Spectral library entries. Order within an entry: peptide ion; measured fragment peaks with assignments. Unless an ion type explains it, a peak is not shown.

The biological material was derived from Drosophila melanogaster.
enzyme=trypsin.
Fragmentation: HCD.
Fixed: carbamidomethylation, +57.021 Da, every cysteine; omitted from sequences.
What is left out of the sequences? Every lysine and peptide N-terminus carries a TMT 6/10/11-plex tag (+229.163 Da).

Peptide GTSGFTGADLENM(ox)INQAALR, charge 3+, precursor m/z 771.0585
112.0873 5 R-NH3 immonium
120.0811 66 F immonium
141.0661 5 TG-H2O internal
158.0928 11 y1-NH3
159.0767 13 TG internal
175.1193 74 y1
201.1237 24 DL-CO internal
215.1392 6 LE-CO internal
226.0827 12 EN-H2O internal
229.1188 12 DL internal
230.1141 8 TGA internal
230.1704 50 intact tag
243.1093 15 NQ internal
243.1342 9 LE internal
244.0933 26 EN internal
249.1240 6 FT internal
262.0862 11 NM(ox) internal
287.1920 8 b1
288.2037 15 y2
314.1464 10 NQA internal
345.1412 20 TGAD internal
357.1781 7 LEN internal
359.2408 23 y3
385.1843 5 NQAA internal
388.2397 11 b2
430.2776 24 y4
475.2733 14 b3
504.2993 5 a4
532.2946 61 b4
541.3067 6 y5-NH3
558.3373 20 y5
651.3688 40 a5
655.3531 10 y6-NH3
672.3804 55 y6
679.3636 66 b5
752.4173 8 a6
780.4146 29 b6
785.4644 41 y7
819.4237 5 b7-H2O
837.4329 35 b7
868.5024 13 y8-CH4SO
880.4749 11 a8
908.4709 19 b8
982.5451 28 y9-CH4SO
983.5479 28 y9-CH4SO 13C
1005.4855 6 b9-H2O
1023.4977 100 b9
1046.5450 6 y9
1111.5880 20 y10-CH4SO
1136.5848 7 b10
Confidence: 99%